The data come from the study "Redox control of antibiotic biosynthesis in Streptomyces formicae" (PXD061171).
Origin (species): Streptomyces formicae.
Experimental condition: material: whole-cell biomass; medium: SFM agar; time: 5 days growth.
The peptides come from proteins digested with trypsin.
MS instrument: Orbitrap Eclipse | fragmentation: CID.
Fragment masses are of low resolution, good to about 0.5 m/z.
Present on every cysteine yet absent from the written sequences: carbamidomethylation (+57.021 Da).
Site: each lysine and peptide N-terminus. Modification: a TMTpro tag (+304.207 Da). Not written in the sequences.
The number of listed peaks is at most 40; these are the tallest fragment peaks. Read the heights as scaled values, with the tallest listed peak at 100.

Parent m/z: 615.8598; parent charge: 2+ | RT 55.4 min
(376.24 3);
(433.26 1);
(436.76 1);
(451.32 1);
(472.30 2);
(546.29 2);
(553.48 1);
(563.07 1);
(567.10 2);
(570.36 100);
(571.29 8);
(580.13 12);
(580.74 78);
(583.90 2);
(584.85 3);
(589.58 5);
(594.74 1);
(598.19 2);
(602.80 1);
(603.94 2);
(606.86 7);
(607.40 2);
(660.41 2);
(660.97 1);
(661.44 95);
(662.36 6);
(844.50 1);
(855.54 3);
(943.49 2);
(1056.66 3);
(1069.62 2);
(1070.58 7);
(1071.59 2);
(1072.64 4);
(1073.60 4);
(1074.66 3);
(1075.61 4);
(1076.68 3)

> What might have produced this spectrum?
- AGIDPNAIR, very high

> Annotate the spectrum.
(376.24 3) b1;
(433.26 1) ?;
(436.76 1) ?;
(451.32 1) ?;
(472.30 2) ?;
(546.29 2) ?;
(553.48 1) ?;
(563.07 1) ?;
(567.10 2) ?;
(570.36 100) y5;
(571.29 8) y5 isotope;
(580.13 12) ?;
(580.74 78) ?;
(583.90 2) ?;
(584.85 3) ?;
(589.58 5) ?;
(594.74 1) ?;
(598.19 2) ?;
(602.80 1) ?;
(603.94 2) ?;
(606.86 7) precursor-H2O++;
(607.40 2) ?;
(660.41 2) ?;
(660.97 1) ?;
(661.44 95) b4;
(662.36 6) b4 isotope;
(844.50 1) ?;
(855.54 3) ?;
(943.49 2) ?;
(1056.66 3) b8;
(1069.62 2) ?;
(1070.58 7) ?;
(1071.59 2) ?;
(1072.64 4) ?;
(1073.60 4) ?;
(1074.66 3) ?;
(1075.61 4) ?;
(1076.68 3) ?

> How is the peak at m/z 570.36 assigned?
The ion at m/z 570.36 is y5, corresponding to the last 5 residues (PNAIR), charge 1+.